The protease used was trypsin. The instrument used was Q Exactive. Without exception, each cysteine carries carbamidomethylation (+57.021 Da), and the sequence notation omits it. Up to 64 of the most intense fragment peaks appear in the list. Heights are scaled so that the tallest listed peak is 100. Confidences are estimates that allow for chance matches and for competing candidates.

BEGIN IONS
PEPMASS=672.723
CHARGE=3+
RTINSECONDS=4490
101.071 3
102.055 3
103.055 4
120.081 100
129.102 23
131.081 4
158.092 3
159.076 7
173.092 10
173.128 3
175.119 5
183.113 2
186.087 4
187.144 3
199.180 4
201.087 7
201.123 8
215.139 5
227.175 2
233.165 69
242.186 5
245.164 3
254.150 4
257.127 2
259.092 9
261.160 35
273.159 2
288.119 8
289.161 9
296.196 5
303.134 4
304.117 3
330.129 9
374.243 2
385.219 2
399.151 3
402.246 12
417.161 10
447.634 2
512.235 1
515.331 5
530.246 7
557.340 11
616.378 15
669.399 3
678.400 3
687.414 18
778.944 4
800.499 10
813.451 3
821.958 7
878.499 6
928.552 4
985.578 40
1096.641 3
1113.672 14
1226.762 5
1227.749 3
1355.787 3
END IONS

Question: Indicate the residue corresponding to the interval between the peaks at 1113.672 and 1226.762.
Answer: Observed difference: 113.090. Matching residue: leucine or isoleucine (L/I). Residue mass: 113.084.

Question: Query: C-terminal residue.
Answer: R = arginine.

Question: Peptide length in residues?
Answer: 19 residues in total.

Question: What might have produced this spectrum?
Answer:
* FLLSAEELKGQIATLLGGR (confidence 0.99)

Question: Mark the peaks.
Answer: {"101.07": "Q immonium", "102.06": "E immonium", "120.08": "F immonium", "131.08": "internal SA-CO", "158.09": "y1-NH3+", "159.08": "internal SA", "173.09": "internal AT", "173.13": "internal LS-CO", "175.12": "y1+", "183.11": "internal LS-H2O", "186.09": "internal GQ", "187.14": "internal TL-CO", "199.18": "internal LL-CO", "201.09": "internal AE", "201.12": "internal LS", "215.14": "internal TL", "227.18": "internal LL", "233.17": "a2+", "242.19": "internal LK", "259.09": "internal EE", "261.16": "b2+", "288.12": "internal SAE", "289.16": "y3+", "330.13": "internal AEE", "374.24": "b3+", "385.22": "y4-NH3+", "402.25": "y4+", "417.16": "internal SAEE", "515.33": "y5+", "557.34": "y11++", "616.38": "y6+", "669.40": "y7-H2O+", "678.40": "y13++", "687.41": "y7+", "800.50": "y8+", "813.45": "y16-NH3++", "821.96": "y16++", "878.50": "y17++", "928.55": "y9+", "985.58": "y10+", "1096.64": "y11-NH3+", "1113.67": "y11+", "1226.76": "y12+", "1355.79": "y13+"}

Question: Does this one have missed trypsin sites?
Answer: The enzyme failed to cut after K9, giving a count of 1.

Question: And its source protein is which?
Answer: ATP-dependent zinc metalloprotease FtsH (ftsH, Q31NM5), residues 475 to 493 (shared; other genes: 1).

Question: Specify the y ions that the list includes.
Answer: y1, y3, y4, y5, y6, y7, y8, y9, y10, y11, y12, y13, y16 and y17.